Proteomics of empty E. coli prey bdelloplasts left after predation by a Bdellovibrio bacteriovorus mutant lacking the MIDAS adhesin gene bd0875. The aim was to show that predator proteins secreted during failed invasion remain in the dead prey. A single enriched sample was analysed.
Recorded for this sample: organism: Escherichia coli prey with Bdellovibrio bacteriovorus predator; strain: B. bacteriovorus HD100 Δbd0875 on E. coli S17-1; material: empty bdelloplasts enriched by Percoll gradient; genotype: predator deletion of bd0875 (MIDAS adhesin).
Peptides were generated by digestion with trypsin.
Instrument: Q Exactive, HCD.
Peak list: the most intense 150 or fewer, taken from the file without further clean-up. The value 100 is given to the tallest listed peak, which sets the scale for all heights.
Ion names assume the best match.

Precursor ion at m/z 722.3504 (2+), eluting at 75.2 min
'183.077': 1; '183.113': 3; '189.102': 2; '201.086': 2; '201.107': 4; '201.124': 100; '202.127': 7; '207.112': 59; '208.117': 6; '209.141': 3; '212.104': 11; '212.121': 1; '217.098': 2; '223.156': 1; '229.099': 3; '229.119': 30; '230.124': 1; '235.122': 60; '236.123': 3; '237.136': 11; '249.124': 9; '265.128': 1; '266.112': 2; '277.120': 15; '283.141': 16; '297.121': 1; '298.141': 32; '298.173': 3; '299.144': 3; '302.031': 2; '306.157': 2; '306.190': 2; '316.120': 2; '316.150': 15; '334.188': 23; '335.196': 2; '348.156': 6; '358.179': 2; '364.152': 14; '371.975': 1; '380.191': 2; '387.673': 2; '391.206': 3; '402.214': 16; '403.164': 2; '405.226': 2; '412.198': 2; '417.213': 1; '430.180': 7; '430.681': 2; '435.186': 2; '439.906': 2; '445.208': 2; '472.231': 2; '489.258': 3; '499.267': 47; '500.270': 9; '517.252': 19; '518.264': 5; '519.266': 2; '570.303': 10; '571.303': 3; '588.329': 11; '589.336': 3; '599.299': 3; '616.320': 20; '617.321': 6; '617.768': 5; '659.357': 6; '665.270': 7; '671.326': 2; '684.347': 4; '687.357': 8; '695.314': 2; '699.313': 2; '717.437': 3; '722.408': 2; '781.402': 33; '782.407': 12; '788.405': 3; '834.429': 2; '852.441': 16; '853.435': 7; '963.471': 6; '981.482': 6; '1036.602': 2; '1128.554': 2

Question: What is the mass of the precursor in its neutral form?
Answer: It comes to 1442.686 Da, via (m/z − 1.00728) × 2.

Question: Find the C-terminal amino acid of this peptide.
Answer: It is phenylalanine (F).

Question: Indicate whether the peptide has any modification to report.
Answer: None to report.

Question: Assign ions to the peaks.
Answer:
m/z 201.124: a(2)
m/z 499.267: y(4)
m/z 781.402: y(7)
m/z 298.141: b(3)-H2O
m/z 229.119: b(2)
m/z 334.188: int(PHV)
m/z 616.320: int(PNAPHV)
m/z 517.252: int(PNAPH)
m/z 852.441: y(8)
m/z 402.214: y(3)
m/z 283.141: int(APN)
m/z 277.120: int(FE)
m/z 316.150: b(3)
m/z 364.152: int(SFE)
m/z 782.407: y(7) isotope
m/z 237.136: int(HV)
m/z 212.104: int(PN)
m/z 570.303: y(5)
m/z 500.270: y(4) isotope
m/z 249.124: int(FE-CO)
m/z 202.127: a(2) isotope
m/z 963.471: y(9)-H2O
m/z 617.321: int(PNAPHV) isotope
m/z 981.482: y(9)
m/z 348.156: int(FEA)
m/z 684.347: y(6)
m/z 391.206: y(7) 2+
m/z 209.141: int(HV-CO)
m/z 299.144: b(3)-H2O isotope
m/z 571.303: y(5) isotope
m/z 306.157: int(APH)
m/z 1128.554: y(10)
m/z 435.186: int(SFEA)
m/z 405.226: int(APHV)
m/z 445.208: b(4)-H2O
m/z 201.086: int(EA)
m/z 380.191: int(PNAP)
m/z 230.124: b(2) isotope
m/z 183.077: int(EA-H2O)

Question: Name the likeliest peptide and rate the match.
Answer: {"DISFEAPNAPHVF": 0.99}

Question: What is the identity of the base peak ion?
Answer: m/z 201.124 is identified as a(2), representing the first 2 residues (DI), charge 1+, minus CO.

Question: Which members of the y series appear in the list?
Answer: y3, y4, y5, y6, y7, y8, y9 and y10.

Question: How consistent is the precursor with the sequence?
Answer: A theoretical m/z of 722.3488 puts the error at +2.2 ppm.